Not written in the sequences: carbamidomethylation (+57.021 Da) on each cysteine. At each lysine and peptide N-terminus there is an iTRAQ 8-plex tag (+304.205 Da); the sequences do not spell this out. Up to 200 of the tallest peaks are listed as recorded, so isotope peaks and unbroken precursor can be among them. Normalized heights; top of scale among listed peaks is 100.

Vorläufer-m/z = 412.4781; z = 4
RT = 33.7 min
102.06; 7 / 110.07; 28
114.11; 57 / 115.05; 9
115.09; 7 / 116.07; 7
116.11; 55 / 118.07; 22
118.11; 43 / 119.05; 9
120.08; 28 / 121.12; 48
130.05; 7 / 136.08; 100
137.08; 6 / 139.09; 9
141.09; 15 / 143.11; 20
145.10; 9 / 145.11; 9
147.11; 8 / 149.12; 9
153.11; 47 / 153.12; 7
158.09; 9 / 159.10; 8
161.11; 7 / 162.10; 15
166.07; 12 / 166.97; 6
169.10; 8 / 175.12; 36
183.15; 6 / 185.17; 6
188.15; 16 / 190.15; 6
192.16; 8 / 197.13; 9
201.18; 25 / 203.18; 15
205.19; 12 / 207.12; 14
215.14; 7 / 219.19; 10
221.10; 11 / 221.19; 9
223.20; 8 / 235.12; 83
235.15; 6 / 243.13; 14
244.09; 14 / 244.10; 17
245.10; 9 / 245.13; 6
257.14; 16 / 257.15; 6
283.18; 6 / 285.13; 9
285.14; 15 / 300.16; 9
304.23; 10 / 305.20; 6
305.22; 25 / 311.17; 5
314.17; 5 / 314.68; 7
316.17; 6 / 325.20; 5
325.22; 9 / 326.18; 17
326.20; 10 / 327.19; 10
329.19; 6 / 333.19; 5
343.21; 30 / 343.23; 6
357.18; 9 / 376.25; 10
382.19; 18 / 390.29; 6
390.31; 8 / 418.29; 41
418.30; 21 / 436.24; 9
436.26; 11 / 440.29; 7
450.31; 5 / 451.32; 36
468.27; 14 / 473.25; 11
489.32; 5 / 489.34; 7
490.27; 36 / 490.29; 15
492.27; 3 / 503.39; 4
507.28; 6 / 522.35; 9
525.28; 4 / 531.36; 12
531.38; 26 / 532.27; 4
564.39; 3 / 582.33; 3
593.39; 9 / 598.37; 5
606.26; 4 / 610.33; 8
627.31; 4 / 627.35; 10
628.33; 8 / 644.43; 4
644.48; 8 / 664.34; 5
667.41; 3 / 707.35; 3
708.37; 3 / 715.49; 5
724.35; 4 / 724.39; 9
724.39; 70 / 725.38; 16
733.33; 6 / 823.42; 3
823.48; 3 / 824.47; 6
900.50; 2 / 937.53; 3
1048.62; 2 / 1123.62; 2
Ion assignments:
175.12 → y1
343.21 → y3
490.27 → y4
314.17 → y5(2+)
724.39 → y6
468.27 → b1
582.33 → b3
326.18 → y3-NH3
473.25 → y4-NH3
707.35 → y6-NH3
507.28 → b2-H2O
102.06 → imm. E
110.07 → imm. H
136.08 → imm. Y
114.11 → tag reporter
116.11 → tag reporter
118.11 → tag reporter
121.12 → tag reporter
137.08 → imm. Y iso1
Putative peptide: YGGELVPHFPAR (99%)
Modified residues: only the fixed ones | Molecular formula: C70[13C]7H115N20[15N]O19 | Theoretical neutral mass: 1645.8883 Da | Precursor mass error: -3.1 ppm | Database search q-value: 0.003 | Protein match: Calponin-homology (CH) domain-containing protein (FLNB, A0ABI7YC43) | Location: 1208-1219 | Taxon: Felis catus | Observed mass: 1645.883 Da | Order taken from the database: E4-V6, P10-A11

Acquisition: Source species: Felis catus. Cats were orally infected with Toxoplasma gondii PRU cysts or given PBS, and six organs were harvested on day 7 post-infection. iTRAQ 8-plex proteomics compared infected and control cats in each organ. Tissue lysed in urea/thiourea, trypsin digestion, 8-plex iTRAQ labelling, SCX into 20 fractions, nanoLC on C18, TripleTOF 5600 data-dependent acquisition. Experimental condition: time: 7 days post-infection. Cleaved with trypsin. The instrument in this experiment was TripleTOF 5600.